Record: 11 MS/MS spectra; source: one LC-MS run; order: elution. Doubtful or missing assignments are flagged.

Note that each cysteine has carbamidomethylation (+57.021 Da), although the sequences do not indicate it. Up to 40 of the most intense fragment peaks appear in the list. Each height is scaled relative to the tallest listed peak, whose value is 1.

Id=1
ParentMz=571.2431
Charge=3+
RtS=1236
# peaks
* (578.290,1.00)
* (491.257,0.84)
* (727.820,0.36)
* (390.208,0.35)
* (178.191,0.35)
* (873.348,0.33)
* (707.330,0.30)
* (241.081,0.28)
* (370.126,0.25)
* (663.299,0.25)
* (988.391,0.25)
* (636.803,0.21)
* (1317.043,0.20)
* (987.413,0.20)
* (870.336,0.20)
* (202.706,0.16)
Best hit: EEEMRDTNESTNTR - 0.90
Peak assignments: b2-18 241.081, b3-18 370.126, y3 390.208, y4 491.257, y5 578.290, y6 707.330, b7-18 873.348

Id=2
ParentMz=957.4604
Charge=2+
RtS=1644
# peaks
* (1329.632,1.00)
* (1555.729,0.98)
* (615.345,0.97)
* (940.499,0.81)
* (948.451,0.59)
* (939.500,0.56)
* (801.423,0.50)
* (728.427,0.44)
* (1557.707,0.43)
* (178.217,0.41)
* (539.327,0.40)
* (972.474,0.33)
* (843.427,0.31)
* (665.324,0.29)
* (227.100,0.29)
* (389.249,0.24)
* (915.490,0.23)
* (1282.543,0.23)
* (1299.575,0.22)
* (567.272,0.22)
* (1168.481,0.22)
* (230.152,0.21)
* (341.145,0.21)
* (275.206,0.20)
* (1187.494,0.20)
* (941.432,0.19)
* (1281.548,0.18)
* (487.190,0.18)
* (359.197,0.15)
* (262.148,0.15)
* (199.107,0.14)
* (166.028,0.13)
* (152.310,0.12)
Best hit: ETKPEPMEEDLPENKK - 0.90
Peak assignments: y2 275.206, internal PEN 341.145, y3 389.249, b5-18 567.272, y5 615.345, y11^2+ 665.324, y6 728.427, parent-18^2+ 948.451, b10-18 1168.481, b11-17 1282.543, b11 1299.575, y11 1329.632, y13 1555.729

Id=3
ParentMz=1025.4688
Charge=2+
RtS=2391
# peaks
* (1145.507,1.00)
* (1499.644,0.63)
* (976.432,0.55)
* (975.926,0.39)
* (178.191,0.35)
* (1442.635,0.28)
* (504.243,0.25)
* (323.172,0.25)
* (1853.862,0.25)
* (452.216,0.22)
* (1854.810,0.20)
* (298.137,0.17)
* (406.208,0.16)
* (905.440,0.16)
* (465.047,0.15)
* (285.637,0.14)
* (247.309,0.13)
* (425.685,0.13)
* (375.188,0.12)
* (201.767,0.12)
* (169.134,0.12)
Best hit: VPGPAEGPAEPAAEASDEAER - 0.90
Peak assignments: a2 169.134, internal PAE 298.137, internal PGPA 323.172, internal PGPAE 452.216, y4 504.243, b10 905.440, y20^2+ 975.926, y20^2+ iso1 976.432, y11 1145.507, y14 1442.635, y15 1499.644

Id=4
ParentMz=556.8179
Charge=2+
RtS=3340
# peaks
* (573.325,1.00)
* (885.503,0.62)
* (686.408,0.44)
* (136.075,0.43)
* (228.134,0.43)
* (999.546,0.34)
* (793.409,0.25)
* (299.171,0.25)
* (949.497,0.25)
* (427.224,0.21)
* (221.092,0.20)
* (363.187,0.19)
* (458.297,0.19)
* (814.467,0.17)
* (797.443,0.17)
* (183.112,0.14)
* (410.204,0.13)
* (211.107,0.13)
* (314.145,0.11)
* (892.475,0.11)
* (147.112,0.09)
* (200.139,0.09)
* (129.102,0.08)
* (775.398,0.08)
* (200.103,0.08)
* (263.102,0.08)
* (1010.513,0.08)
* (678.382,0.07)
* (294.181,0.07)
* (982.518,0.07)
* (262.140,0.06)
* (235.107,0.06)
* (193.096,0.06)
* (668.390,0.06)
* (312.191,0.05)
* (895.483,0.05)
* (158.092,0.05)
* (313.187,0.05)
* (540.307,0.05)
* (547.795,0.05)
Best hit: INAQLPLTDK - 0.99
Peak assignments: y1-18 129.102, y1 147.112, internal AQ 200.103, a2 200.139, b2-17 211.107, b2 228.134, y2 262.140, internal PLT-18 294.181, b3 299.171, internal PLT 312.191, internal AQL 313.187, internal NAQ 314.145, y3 363.187, b4-17 410.204, y5 573.325, y6 686.408, y7-17 797.443, y7 814.467, y8 885.503, b9-17 949.497, y9-17 982.518, y9 999.546

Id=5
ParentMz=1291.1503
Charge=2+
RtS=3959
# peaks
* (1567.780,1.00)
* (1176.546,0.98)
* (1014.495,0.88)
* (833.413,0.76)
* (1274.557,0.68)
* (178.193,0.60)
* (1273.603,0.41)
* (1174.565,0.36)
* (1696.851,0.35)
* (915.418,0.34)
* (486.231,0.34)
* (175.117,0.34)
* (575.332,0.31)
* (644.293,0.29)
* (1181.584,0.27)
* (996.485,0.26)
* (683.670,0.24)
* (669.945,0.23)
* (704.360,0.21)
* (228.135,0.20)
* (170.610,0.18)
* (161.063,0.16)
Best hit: VQETGEIKEPLEISISQDVHDSK - 0.90
Peak assignments: b2 228.135, y4 486.231, b6 644.293, y8 915.418, b9-18 996.485, b9 1014.495, b21^2+ 1174.565, y14 1567.780, y15 1696.851

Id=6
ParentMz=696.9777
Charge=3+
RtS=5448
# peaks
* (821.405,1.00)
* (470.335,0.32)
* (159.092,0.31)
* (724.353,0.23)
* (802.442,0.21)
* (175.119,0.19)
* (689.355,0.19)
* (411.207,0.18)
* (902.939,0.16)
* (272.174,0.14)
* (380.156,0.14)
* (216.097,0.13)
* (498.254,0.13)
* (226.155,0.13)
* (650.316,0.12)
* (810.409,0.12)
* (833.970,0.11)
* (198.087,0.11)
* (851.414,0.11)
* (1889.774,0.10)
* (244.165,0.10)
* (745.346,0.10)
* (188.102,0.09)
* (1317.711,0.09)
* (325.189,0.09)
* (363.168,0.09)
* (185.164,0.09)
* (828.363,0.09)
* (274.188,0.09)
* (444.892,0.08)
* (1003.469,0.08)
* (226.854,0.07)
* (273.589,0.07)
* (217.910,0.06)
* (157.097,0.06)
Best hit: NTFWDVDGSM(ox)VPPEWHR - 0.90
Peak assignments: imm(W) 159.092, y1 175.119, a2 188.102, b2-18 198.087, b2 216.097, b3 363.168, y6^2+ 411.207, y3 498.254, y5 724.353, y6 821.405

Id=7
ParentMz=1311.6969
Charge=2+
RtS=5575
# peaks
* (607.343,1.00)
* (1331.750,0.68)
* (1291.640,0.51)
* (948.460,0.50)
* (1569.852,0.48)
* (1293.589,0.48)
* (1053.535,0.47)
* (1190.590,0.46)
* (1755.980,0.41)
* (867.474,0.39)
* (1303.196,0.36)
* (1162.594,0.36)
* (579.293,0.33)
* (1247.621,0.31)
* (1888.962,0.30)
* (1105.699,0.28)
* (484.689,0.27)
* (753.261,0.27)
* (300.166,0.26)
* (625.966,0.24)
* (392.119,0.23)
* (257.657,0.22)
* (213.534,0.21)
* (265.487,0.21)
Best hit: GKNPEDLIWHTPEGISIKPLYSK - 0.90
Peak assignments: b3 300.166, y5 607.343, b9 1053.535, a10 1162.594, b10 1190.590, b11 1291.640, parent-17^2+ 1303.196, y12 1331.750, y14 1569.852

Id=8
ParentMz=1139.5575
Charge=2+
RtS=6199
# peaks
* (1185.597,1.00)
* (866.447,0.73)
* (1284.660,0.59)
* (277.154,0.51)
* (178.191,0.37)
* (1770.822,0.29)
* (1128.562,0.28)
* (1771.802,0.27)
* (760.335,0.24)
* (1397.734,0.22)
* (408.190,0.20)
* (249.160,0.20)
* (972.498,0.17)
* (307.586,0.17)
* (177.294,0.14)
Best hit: VLGYCCQLVGGVLVEQCPAR - 0.90
Peak assignments: y6 760.335, y8 972.498, y10 1128.562, y11 1185.597, y12 1284.660, y13 1397.734

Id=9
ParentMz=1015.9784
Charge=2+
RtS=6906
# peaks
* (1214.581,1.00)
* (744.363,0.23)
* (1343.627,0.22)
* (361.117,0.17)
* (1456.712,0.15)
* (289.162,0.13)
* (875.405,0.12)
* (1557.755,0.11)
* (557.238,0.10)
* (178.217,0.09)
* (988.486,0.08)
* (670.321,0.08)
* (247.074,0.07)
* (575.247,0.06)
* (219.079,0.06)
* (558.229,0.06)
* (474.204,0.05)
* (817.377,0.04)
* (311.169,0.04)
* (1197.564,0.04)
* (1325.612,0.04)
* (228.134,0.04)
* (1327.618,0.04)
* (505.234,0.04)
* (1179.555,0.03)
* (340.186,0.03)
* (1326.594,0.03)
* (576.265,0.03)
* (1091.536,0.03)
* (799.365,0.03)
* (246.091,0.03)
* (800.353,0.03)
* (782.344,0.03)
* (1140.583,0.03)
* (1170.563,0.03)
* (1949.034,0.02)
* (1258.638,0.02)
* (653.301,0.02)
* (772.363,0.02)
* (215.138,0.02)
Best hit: DMNLTLEPEIMPAATDNR - 0.99
Peak assignments: internal LT 215.138, a2 219.079, internal NL 228.134, internal MN 246.091, b2 247.074, y2 289.162, internal LEP 340.186, b3 361.117, b4 474.204, y4 505.234, b5-18 557.238, b5-17 558.229, b5 575.247, y5 576.265, b6-18 670.321, y7 744.363, b7-18 799.365, b7-17 800.353, b7 817.377, y8 875.405, y9 988.486, y11-17 1197.564, y11 1214.581, y12-18 1325.612, y12-17 1326.594, y12 1343.627, y13 1456.712, y14 1557.755

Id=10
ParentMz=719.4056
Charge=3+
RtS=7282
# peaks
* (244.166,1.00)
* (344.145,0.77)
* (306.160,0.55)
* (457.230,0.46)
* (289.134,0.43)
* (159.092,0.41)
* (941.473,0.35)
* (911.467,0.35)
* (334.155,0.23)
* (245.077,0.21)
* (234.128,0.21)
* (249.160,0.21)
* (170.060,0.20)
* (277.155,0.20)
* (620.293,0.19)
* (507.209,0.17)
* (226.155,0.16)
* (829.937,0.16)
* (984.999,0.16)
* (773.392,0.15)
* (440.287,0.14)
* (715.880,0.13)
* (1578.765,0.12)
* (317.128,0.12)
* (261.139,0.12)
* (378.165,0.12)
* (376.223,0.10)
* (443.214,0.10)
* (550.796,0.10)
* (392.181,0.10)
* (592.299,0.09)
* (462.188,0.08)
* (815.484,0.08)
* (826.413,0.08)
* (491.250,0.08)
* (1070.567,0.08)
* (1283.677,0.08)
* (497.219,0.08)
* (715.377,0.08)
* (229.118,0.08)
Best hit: LLQHHITEQLQDIVDILK - 0.60
Peak assignments: b9^2+ 550.796, y7 815.484

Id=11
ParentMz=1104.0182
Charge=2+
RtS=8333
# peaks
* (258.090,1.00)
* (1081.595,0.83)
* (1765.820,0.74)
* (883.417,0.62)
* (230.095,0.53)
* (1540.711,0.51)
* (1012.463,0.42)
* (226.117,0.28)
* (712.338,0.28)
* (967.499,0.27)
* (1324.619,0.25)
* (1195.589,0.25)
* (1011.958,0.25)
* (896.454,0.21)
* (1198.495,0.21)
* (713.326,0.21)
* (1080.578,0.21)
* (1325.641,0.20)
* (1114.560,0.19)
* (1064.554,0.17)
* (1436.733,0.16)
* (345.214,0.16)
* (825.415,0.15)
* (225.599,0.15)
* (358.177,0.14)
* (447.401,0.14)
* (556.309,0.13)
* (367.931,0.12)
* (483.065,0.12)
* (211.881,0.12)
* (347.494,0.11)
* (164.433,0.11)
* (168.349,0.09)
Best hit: LAPCPQSEEDLAALFEASMK - 0.90
Peak assignments: y6 712.338, y7 825.415, y16^2+ 883.417, y8 896.454, y9 967.499, y18^2+ 1011.958, y18^2+ iso1 1012.463, y10 1080.578, y11 1195.589, y14 1540.711, y16 1765.820

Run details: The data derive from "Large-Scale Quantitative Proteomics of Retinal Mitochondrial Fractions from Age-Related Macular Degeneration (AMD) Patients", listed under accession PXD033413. Sample from Homo sapiens. Sample details: material: retinal pigment epithelium, organelle-enriched fraction; clinical group: no AMD (Minnesota Grading System stage 1). Enzyme: trypsin. The mass spectrometer was Orbitrap Fusion Lumos.